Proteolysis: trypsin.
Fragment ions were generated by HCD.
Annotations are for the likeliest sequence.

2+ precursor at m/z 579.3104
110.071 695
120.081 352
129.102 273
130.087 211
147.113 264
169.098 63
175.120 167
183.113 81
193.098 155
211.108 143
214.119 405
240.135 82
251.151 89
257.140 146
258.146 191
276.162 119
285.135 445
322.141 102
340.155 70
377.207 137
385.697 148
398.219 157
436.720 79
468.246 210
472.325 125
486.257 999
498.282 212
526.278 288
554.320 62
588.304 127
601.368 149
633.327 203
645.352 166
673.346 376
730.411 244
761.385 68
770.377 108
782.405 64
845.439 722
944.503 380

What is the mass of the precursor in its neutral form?
1156.606 Da = 2 × (m/z − 1.00728).

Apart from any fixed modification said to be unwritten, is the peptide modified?
No, there is none to report.

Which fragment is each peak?
y1 +R 175.12, y4 +ALL 472.33, y5 +E 601.37, y6 +E 730.41, y7 +D 845.44, y8 +V 944.50, b3 +GGV 214.12

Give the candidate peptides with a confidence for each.
GGVVDEEALLR
Est. probability: 99%